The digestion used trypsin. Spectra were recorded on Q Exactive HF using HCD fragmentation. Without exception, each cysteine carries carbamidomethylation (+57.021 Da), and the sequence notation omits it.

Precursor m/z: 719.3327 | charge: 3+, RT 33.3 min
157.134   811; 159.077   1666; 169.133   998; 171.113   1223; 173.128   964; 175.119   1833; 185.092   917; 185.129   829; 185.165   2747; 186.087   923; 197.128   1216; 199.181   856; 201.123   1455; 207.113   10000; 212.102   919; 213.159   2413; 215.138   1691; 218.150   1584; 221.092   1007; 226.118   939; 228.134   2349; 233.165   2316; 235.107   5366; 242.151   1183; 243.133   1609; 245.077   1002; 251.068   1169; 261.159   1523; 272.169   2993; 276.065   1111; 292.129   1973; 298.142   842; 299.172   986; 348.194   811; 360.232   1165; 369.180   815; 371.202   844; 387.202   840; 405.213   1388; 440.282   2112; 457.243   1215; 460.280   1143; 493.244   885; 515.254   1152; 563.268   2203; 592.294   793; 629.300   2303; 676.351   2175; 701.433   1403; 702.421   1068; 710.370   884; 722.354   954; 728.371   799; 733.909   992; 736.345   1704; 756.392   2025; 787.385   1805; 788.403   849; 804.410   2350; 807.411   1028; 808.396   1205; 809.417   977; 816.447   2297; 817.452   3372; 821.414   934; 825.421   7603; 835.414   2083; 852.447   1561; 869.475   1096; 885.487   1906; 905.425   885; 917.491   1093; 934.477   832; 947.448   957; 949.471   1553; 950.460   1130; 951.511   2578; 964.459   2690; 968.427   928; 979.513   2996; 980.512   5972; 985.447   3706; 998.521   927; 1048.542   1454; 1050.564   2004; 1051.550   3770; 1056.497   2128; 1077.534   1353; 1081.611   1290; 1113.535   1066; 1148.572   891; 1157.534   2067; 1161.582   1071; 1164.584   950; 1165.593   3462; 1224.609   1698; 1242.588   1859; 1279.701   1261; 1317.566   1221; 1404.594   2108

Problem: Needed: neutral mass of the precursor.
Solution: 2154.976 Da, calculated as (m/z − 1.00728) × 3.

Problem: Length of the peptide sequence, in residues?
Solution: Number of residues: 20.

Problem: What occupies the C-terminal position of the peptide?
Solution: Lysine [K].

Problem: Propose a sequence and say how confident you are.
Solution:
  SFLGYALSCTACPVNSGHSK: near certain

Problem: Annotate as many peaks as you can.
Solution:
a2+: 207.113
b2+: 235.107
internal GYA: 292.129
b3+: 348.194
y3+: 371.202
b4-H2O+: 387.202
b4+: 405.213
y5+: 515.254
y6+: 629.300
y7+: 728.371
y8-H2O+: 807.411
y8-NH3+: 808.396
b8-H2O+: 821.414
y8+: 825.421
y9-NH3+: 968.427
y9+: 985.447
y10+: 1056.497
y11+: 1157.534
y12+: 1317.566
y13+: 1404.594

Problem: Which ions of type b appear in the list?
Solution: b2, b3 and b4.